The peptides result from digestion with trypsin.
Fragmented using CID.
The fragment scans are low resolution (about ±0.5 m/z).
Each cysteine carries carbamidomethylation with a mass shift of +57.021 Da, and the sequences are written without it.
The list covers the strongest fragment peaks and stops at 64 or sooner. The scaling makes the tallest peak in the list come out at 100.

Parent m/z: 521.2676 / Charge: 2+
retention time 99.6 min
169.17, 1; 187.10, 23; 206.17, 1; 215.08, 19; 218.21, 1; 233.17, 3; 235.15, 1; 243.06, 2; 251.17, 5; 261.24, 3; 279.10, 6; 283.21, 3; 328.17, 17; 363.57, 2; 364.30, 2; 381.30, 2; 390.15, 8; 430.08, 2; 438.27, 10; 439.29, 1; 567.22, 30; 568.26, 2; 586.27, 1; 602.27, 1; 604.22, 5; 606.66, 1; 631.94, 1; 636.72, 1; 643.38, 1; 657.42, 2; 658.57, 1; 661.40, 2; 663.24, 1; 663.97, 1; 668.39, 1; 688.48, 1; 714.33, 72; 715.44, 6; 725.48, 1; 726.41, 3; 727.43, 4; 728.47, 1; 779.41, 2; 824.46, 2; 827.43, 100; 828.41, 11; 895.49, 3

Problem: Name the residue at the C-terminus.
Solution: K, that is, lysine.

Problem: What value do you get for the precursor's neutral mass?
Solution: The value is 1040.521 Da, the product of (m/z − 1.00728) and 2.

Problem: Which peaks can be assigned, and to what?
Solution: 187.10 a2 | 215.08 b2 | 328.17 b3 | 438.27 y4 | 439.29 y4 M+1 | 567.22 y5 | 568.26 y5 M+1 | 604.22 b5 | 714.33 y6 | 715.44 y6 M+1 | 827.43 y7 | 828.41 y7 M+1 | 895.49 b8

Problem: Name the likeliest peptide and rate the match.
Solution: DVLFEGYAK
Chance of being right: 99%
Close rivals: n/a

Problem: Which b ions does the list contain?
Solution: b2, b3, b5 and b8.

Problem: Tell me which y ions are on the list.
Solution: y4, y5, y6 and y7.